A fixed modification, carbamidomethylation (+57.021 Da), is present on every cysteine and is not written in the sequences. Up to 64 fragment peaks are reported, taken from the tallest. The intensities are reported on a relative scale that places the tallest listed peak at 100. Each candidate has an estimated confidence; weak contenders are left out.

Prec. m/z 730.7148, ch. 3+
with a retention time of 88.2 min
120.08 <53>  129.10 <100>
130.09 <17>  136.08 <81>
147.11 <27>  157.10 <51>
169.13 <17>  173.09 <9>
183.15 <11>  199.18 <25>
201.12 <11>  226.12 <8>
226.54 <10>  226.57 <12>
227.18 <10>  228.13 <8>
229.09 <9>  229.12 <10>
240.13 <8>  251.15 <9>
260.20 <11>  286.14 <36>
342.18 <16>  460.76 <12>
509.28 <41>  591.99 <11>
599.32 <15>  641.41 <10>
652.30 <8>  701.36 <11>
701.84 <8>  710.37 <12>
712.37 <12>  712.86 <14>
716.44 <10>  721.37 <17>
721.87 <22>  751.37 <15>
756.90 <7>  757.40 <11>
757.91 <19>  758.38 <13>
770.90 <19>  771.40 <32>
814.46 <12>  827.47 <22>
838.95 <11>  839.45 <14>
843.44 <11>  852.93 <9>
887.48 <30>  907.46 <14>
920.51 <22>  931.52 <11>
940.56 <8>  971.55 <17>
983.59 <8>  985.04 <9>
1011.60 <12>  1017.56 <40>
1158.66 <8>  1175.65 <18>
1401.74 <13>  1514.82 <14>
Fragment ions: 147.11: y1 +K, 260.20: y2 +I, 931.52: y8, 1175.65: y10 +PF, 838.95: y14^2, 887.48: y15^2 +P, 157.10: b2 +GV, 286.14: b3 +E, 130.09: y1-NH3, 129.10: a2, 599.32: PPFEK internal, 120.08: F immonium, 839.45: y14^2 isotope
Best match: GVEMPPFEKPFPQDAFLIK (90%)
PTMs: none | Monoisotopic mass: 2189.1231 Da | Precursor error: -0.2 ppm | Intensity explained: 33% | Bonds covered: 8 of 18 | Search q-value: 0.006 | Precursor neutral mass: 2189.123 Da | Residues the ladder does not order: G1-V2, P6-K9, P10-F11, P12-L17

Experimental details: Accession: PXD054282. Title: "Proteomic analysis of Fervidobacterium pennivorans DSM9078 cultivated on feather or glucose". Derived from Fervidobacterium pennivorans DSM 9078. Sample conditions: strain: DSM 9078; genome: CP003260. For digestion, trypsin was used. Measured on Orbitrap Exploris 480.